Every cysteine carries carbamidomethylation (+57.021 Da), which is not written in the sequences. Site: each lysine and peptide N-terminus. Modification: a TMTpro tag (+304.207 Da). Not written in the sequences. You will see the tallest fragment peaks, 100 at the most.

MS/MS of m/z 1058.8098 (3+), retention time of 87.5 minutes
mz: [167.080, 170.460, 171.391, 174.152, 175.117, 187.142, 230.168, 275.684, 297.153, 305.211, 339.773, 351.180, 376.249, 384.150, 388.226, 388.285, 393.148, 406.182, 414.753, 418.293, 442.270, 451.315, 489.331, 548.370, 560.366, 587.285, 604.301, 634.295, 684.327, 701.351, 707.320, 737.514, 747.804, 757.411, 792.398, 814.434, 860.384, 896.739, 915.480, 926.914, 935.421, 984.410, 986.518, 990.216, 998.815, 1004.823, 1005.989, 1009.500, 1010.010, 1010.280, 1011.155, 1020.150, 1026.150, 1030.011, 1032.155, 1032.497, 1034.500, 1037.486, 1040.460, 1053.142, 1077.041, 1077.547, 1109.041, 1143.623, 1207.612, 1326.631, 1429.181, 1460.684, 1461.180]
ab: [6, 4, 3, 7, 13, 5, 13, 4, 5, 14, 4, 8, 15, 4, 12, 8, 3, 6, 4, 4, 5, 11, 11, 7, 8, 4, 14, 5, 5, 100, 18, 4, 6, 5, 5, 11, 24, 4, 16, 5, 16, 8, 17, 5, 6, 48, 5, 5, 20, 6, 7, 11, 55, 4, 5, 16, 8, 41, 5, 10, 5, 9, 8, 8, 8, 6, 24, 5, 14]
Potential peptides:
1. AIAM[Oxidation]SLGQDIPMDQRAES[Phospho]PEEVACR: 90%
Bond coverage: 9 of 24
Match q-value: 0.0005
Neutral mass: 3173.408 Da
Order not shown by the fragments: M4-D9, I10-A16, E17-S18, P19-E20, E21-V22, A23-C24
Assigned peaks: {"y1": 175.117, "intact tag": 305.211, "b1": 376.249, "y3": 406.182, "b2": 489.331, "b3": 560.366, "y5": 634.295, "y12-H3PO4 2+": 707.320, "y12-NH3 2+": 747.804, "y7": 860.384, "y16-H3PO4 2+": 935.421, "y16 2+": 984.410, "b16 2+": 1010.010, "prec-H3PO4 3+": 1026.150, "prec-CH4SO 3+": 1037.486, "prec-NH3 3+": 1053.142, "b18-H3PO4 2+": 1109.041, "b9-CH4SO": 1143.623, "b9": 1207.612}

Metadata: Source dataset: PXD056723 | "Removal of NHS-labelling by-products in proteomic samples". The study covers Homo sapiens and Bos taurus. Conditions of this sample: strain: Expi293; material: cell line tryptic peptides; treatment: pooled quench conditions; extract: phosphopeptide enriched (Zr IMAC); pooled channels: Tris, hydroxylamine, methylamine quench. Enzyme: trypsin. Instrument: Orbitrap Ascend, HCD.